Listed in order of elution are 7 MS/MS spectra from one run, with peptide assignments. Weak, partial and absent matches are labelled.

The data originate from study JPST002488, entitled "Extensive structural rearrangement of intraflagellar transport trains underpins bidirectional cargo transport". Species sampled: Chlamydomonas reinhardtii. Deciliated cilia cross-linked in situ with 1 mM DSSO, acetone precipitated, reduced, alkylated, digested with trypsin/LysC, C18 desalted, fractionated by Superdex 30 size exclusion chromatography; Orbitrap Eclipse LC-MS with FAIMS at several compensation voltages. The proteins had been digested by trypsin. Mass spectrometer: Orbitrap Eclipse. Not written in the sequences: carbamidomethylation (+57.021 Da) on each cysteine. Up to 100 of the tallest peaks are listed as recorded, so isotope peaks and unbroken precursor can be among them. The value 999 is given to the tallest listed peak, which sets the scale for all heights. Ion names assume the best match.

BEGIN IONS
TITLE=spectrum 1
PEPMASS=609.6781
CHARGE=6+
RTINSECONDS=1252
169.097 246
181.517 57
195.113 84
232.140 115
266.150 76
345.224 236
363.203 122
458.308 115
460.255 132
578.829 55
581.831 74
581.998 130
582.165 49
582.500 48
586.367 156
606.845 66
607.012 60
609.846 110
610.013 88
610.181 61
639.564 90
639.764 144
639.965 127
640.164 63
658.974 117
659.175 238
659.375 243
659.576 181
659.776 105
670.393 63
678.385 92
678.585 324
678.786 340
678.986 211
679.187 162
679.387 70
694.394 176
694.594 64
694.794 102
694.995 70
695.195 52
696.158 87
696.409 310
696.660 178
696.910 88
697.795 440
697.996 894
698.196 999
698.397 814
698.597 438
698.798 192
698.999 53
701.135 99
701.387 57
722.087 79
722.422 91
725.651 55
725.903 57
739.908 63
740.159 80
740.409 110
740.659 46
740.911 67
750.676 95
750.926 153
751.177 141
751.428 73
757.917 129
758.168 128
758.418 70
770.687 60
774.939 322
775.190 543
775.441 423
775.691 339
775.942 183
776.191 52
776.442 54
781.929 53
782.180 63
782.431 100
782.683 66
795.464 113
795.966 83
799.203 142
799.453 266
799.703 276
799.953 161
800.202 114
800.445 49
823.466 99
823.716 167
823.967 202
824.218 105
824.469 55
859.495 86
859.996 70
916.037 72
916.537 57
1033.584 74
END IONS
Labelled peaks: 232.14 = y2+, 345.22 = y3+, 458.31 = y4+, 586.37 = y6+, 670.39 = y14++, 795.46 = y16++, 859.50 = y17++, 916.04 = y18++, 722.09 = y21+++, 169.10 = b2+, 266.15 = b3+, 363.20 = b4+, 460.26 = b5+, 606.85 = p-NH3^6, 607.01 = p-NH3^6 iso1, 722.42 = y21+++ iso1, 795.97 = y16++ iso1, 860.00 = y17++ iso1, 916.54 = y18++ iso1
Match: APPPPPPSMPPRPAVPVHLQHLVRPGSASVGALIGR (very likely)
Modified residues: none
Bonds covered: 13 of 35
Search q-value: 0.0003
Precursor neutral mass: 3652.025 Da

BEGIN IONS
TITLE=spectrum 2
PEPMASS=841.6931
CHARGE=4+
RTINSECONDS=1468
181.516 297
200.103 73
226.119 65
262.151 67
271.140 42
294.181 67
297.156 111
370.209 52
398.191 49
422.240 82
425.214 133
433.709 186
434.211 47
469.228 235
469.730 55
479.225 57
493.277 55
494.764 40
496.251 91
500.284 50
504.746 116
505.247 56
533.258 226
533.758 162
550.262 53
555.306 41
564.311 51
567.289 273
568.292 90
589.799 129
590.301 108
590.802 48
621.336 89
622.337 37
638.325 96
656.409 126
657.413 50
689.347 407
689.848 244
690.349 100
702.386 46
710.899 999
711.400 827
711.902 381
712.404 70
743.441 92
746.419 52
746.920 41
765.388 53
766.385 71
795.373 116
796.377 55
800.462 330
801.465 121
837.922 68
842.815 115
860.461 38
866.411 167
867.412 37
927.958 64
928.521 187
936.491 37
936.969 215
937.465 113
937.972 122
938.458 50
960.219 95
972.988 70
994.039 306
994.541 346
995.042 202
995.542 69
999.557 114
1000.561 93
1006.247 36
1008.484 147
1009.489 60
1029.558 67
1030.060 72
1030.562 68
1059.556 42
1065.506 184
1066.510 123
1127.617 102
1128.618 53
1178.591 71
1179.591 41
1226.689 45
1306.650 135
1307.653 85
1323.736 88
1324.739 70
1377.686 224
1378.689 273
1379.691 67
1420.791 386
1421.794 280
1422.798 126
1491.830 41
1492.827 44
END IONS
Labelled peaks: 262.15 = y2+, 656.41 = y6+, 743.44 = y7+, 800.46 = y8+, 928.52 = y9+, 999.56 = y10+, 500.28 = y10++, 1127.62 = y11+, 564.31 = y11++, 1226.69 = y12+, 1323.74 = y13+, 1420.79 = y14+, 710.90 = y14++, 1491.83 = y15+, 746.42 = y15++, 994.04 = y20++, 1029.56 = y21++, 496.25 = b7+, 795.37 = b12+, 866.41 = b13+, 1008.48 = b15+, 1065.51 = b16+, 1178.59 = b17+, 1306.65 = b18+, 1377.69 = b19+, 555.31 = y11-H2O++, 702.39 = y14-NH3++, 200.10 = int(QA), 226.12 = int(PQ), 271.14 = int(AQA), 294.18 = int(PPV), 297.16 = int(QAP), 370.21 = int(AGLQ), 422.24 = int(PPVQ), 425.21 = int(QAPQ), 493.28 = int(PPVQA), 567.29 = int(PQAQAA), 621.34 = int(PPVQAQ), 568.29 = int(PQAQAA) iso1, 622.34 = int(PPVQAQ) iso1, 657.41 = y6+ iso1, 711.40 = y14++ iso1, 711.90 = y14++ iso2, 712.40 = y14++ iso3, 746.92 = y15++ iso1, 796.38 = b12+ iso1, 801.47 = y8+ iso1, 867.41 = b13+ iso1, 994.54 = y20++ iso1, 995.04 = y20++ iso2, 995.54 = y20++ iso3, 1000.56 = y10+ iso1, 1009.49 = b15+ iso1, 1030.06 = y21++ iso1, 1030.56 = y21++ iso2, 1066.51 = b16+ iso1, 1128.62 = y11+ iso1, 1179.59 = b17+ iso1, 1307.65 = b18+ iso1, 1324.74 = y13+ iso1, 1378.69 = b19+ iso1, 1379.69 = b19+ iso2, 1421.79 = y14+ iso1, 1422.80 = y14+ iso2, 1492.83 = y15+ iso1
Match: VPGGAGGGGGGAAAAGLQAPQAQAAPPVQAQGSPALLSR (very likely)
Modified residues: none
Bonds covered: 19 of 38
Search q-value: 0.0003
Precursor neutral mass: 3362.743 Da

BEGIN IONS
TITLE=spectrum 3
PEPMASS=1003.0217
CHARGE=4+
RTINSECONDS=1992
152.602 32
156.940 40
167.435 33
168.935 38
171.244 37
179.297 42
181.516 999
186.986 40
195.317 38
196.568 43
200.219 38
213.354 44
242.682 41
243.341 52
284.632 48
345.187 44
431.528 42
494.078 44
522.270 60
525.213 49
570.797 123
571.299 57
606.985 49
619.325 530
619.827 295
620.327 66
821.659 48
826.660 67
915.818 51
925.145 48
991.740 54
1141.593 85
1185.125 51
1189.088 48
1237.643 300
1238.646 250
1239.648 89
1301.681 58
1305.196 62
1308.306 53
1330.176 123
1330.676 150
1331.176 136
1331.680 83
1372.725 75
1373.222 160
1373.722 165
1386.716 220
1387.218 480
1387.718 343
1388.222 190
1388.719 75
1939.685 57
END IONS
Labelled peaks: 522.27 = y9++, 570.80 = y10++, 1237.64 = y11+, 619.33 = y11++, 1330.18 = b28++, 1386.72 = b29++, 571.30 = y10++ iso1, 619.83 = y11++ iso1, 620.33 = y11++ iso2, 1238.65 = y11+ iso1, 1239.65 = y11+ iso2, 1330.68 = b28++ iso1, 1331.18 = b28++ iso2, 1331.68 = b28++ iso3, 1387.22 = b29++ iso1, 1387.72 = b29++ iso2, 1388.22 = b29++ iso3
Match: LTRDESGVSQSAGLGGTGVPVRGSVYAGLPPPDLTEEALR (toss-up)
Precursor neutral mass: 4008.058 Da

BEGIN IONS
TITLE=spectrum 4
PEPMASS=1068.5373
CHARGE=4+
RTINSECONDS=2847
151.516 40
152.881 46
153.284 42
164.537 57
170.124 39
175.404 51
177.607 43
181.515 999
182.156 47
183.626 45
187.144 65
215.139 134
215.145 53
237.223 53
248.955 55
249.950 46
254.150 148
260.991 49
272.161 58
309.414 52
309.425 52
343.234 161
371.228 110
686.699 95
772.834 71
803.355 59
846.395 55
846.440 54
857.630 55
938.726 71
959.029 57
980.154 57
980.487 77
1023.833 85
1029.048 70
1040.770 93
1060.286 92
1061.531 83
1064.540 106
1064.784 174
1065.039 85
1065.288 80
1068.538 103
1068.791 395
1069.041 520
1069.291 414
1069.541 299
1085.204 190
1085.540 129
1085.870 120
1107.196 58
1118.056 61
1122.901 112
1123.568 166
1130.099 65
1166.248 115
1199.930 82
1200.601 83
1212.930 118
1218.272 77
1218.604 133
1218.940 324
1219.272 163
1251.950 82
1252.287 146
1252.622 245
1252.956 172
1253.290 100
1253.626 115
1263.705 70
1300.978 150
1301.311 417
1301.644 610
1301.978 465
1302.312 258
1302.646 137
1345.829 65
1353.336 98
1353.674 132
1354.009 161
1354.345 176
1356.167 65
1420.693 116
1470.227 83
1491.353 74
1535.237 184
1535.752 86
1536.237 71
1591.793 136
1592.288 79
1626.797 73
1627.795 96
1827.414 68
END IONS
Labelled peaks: 1029.05 = y17++, 1626.80 = y27++, 1218.27 = y31+++, 1251.95 = y32+++, 1300.98 = y33+++, 215.14 = b2+, 272.16 = b3+, 371.23 = b4+, 254.15 = b3-H2O+, 187.14 = a2+, 343.23 = a4+, 1068.54 = p++++, 1068.79 = p++++ iso1, 1069.04 = p++++ iso2, 1069.29 = p++++ iso3, 1218.60 = y31+++ iso1, 1218.94 = y31+++ iso2, 1219.27 = y31+++ iso3, 1252.29 = y32+++ iso1, 1252.62 = y32+++ iso2, 1252.96 = y32+++ iso3, 1301.31 = y33+++ iso1, 1301.64 = y33+++ iso2, 1301.98 = y33+++ iso3
Match: LTGVFTGTELALMVENPYYDERLPAREDKPELNFSQK (toss-up)
Precursor neutral mass: 4270.120 Da

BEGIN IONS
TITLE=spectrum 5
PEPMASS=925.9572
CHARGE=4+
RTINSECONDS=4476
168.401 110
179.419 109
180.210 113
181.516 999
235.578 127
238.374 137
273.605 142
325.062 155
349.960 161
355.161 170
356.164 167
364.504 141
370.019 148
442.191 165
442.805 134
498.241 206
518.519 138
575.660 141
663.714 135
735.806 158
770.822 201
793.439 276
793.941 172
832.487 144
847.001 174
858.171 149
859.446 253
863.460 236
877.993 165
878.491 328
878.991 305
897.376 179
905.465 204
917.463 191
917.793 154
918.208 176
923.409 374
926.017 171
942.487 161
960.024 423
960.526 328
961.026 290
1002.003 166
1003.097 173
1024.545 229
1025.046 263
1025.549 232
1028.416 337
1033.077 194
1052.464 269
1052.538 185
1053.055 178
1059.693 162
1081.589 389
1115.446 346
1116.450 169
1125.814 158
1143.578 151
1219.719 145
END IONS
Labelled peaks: 859.45 = y7+, 793.44 = y14++, 878.49 = y16++, 960.02 = y17++, 1024.55 = y18++, 897.38 = b7+, 1028.42 = b8+, 1115.45 = b9+, 770.82 = b13++, 355.16 = int(PQE), 442.19 = int(SPQE), 793.94 = y14++ iso1, 878.99 = y16++ iso1, 960.53 = y17++ iso1, 961.03 = y17++ iso2, 1025.05 = y18++ iso1, 1025.55 = y18++ iso2, 1116.45 = b9+ iso1
Match: DTDRDFFMSPQEAIEYGLVDAIISKPQMLQSR (very likely)
Modified residues: none
Bonds covered: 9 of 31
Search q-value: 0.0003
Precursor neutral mass: 3699.800 Da

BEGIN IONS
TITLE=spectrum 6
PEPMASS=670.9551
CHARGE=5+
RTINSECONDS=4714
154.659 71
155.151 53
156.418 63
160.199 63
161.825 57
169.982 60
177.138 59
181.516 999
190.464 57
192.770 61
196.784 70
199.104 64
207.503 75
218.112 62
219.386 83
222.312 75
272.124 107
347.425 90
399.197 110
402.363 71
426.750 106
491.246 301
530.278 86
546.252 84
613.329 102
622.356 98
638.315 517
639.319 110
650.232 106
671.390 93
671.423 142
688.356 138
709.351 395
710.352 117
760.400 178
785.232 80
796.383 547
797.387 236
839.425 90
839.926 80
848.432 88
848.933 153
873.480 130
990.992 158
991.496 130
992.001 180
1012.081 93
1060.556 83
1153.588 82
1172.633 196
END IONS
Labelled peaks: 491.25 = y4+, 638.32 = y5+, 709.35 = y6+, 796.38 = y7+, 848.43 = y17++, 990.99 = y20++, 613.33 = b6+, 760.40 = b7+, 873.48 = b8+, 530.28 = b10++, 1172.63 = b11+, 839.43 = y17-H2O++, 272.12 = int(VGD), 639.32 = y5+ iso1, 710.35 = y6+ iso1, 797.39 = y7+ iso1, 839.93 = y17-H2O++ iso1, 848.93 = y17++ iso1, 991.50 = y20++ iso1, 992.00 = y20++ iso2
Match: GKDAIQFLEGLVVGDIAGLKDGTGSLSAFTNEK (very likely)
Modified residues: none
Bonds covered: 11 of 32
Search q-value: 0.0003
Precursor neutral mass: 3349.739 Da

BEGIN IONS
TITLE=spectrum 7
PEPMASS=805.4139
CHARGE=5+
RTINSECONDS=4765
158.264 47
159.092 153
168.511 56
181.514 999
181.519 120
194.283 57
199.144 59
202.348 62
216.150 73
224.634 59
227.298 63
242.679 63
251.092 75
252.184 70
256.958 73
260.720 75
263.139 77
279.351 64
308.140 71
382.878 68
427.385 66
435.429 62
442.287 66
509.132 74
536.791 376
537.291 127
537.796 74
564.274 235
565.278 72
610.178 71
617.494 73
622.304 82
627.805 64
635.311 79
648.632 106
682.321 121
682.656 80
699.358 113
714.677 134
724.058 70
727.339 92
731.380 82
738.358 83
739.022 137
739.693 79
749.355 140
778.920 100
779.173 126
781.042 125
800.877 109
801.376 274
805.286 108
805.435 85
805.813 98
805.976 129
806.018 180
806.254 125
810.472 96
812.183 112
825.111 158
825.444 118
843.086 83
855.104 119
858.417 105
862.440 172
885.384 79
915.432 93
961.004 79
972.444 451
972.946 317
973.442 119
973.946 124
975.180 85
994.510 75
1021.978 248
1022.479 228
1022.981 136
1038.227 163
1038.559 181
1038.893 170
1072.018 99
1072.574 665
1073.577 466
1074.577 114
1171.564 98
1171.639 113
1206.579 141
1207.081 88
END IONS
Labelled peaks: 564.27 = y6+, 635.31 = y7+, 749.36 = y8+, 862.44 = y9+, 1072.57 = y11+, 536.79 = y11++, 1171.64 = y12+, 727.34 = b13++, 800.88 = b14++, 972.44 = b17++, 648.63 = b17+++, 1021.98 = b18++, 714.68 = b19+++, 738.36 = b20+++, 781.04 = b22+++, 1206.58 = b23++, 537.29 = y11++ iso1, 537.80 = y11++ iso2, 565.28 = y6+ iso1, 972.95 = b17++ iso1, 973.44 = b17++ iso2, 973.95 = b17++ iso3, 1022.48 = b18++ iso1, 1022.98 = b18++ iso2, 1073.58 = y11+ iso1, 1074.58 = y11+ iso2, 1207.08 = b23++ iso1
Match: ASHALAELCKQDEFIDDVVAAGAIEVVVPLLNAGSSSAR (very likely)
Modified residues: only the fixed ones
Bonds covered: 14 of 38
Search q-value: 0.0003
Precursor neutral mass: 4022.033 Da